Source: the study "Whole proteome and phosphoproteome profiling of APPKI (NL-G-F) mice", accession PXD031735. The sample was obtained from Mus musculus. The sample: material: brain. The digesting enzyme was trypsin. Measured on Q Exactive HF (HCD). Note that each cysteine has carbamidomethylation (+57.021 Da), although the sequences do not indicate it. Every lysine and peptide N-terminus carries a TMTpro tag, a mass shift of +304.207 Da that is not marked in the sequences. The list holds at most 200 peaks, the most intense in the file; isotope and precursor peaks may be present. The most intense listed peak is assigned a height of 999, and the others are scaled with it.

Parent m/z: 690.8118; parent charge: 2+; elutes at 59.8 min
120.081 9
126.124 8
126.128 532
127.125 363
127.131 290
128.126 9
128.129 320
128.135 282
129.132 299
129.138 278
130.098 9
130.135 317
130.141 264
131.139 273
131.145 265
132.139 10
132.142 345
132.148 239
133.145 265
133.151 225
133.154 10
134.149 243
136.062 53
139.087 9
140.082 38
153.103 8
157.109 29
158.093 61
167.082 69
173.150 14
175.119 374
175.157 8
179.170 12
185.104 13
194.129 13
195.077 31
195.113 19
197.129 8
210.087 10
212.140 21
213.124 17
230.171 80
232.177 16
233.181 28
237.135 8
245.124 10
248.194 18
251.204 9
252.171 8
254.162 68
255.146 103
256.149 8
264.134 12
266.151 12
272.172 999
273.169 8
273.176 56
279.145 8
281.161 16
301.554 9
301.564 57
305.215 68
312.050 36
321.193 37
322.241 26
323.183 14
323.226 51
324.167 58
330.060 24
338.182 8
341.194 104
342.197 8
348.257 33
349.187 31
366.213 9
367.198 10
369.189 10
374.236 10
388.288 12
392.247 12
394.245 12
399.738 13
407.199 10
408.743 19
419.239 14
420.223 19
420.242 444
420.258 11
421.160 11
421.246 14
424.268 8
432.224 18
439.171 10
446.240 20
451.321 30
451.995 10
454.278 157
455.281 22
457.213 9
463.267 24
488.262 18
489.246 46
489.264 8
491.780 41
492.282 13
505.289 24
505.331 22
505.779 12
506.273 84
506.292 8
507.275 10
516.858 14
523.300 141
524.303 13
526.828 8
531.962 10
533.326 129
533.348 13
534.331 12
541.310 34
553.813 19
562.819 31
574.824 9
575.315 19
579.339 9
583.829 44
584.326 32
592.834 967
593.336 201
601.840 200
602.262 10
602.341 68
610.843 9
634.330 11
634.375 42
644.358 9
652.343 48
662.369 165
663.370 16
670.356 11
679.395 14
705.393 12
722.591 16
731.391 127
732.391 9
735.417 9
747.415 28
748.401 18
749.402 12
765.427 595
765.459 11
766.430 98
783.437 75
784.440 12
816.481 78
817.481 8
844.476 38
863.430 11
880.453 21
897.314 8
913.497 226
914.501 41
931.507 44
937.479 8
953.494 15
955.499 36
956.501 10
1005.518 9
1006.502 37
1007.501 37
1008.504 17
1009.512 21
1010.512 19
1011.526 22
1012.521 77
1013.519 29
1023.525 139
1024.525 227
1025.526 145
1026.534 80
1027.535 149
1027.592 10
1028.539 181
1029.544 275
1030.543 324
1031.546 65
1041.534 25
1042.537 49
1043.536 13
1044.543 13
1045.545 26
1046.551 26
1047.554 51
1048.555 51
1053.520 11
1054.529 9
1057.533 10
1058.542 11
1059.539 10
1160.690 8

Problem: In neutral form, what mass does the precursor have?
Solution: Neutral mass = 2 × (m/z − 1.00728) = 1379.609 Da.

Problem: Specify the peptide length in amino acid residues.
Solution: Its length is 8 residues.

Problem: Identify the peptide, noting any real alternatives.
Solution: DLES(+79.97)LS(+79.97)PR
How sure: firm
Other possibilities: none

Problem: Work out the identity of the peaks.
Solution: y2 (272.172), reporter (126.128), b1 (420.242), y1 (175.119), reporter (127.125), reporter (132.142), reporter (128.129), reporter (130.135), reporter (129.132), reporter (127.131), reporter (128.135), reporter (129.138), reporter (131.139), reporter (131.145), reporter (133.145), reporter (130.141), reporter (134.149), reporter (132.148), reporter (133.151), b3 (662.369), y4-H3PO4 (454.278), b2 (533.326), b4-H3PO4 (731.391), y3-H3PO4 (341.194), y2-NH3 (255.146), y2-H2O (254.162), intact tag (305.215), y1-NH3 (158.093), y2 iso1 (273.176), a3 (634.375), b5-H3PO4 (844.476), y1-H2O (157.109), a2 (505.331), y4-H3PO4 iso1 (455.281), b3 iso1 (663.370), b1 iso1 (421.246), b2 iso1 (534.331), a1 (392.247), y3-H2O (421.160), reporter (133.154), reporter (132.139), y3 (439.171), b3-H2O (644.358), b4-H3PO4 iso1 (732.391), reporter (128.126), y2-NH3 iso1 (256.149), reporter (126.124), y3-H3PO4 iso1 (342.197)